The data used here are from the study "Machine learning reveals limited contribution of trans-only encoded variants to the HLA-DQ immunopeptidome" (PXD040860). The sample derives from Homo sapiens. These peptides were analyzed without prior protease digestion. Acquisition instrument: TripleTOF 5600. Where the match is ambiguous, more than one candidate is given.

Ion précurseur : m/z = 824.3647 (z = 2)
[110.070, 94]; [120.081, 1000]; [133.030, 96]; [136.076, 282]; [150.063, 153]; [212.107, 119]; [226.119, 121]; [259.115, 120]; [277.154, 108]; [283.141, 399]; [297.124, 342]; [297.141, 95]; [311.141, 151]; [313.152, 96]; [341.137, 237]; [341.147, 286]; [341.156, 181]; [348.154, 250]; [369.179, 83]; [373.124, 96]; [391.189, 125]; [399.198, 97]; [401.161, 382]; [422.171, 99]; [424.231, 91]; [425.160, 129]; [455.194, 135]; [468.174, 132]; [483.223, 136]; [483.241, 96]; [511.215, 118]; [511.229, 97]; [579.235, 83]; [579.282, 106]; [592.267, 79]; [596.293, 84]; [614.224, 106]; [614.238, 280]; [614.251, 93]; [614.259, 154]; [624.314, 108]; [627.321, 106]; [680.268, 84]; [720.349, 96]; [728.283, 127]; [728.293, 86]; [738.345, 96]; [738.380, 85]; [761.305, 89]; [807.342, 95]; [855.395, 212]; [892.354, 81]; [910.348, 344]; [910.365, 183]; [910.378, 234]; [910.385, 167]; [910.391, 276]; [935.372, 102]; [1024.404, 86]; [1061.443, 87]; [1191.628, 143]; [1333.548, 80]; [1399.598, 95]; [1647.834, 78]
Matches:
* AEFYLNPDQSGEFM | highly likely
Elemental formula: C74H102N16O25S
Calculated monoisotopic mass: 1646.6923 Da
Share of listed intensity explained: 39%
Bond coverage: 6 of 13
Protein match: HLA class II histocompatibility antigen, DR alpha chain (HLA-DRA, P01903)
Species: Homo sapiens
Matched peaks:
immonium F 120.08
immonium Y 136.08
y1 150.06
y2 297.12
internal-PDQ 341.15
b3 348.15
internal-NPDQ 455.19
a4 483.22
b4 511.22
internal-PDQSGE 614.24
b5 624.31
y6-H2O 680.27
b6-H2O 720.35
b6 738.35
y8-H2O 892.35
y8 910.37
y9 1024.40
b9-NH3 1061.44
b12-H2O 1333.55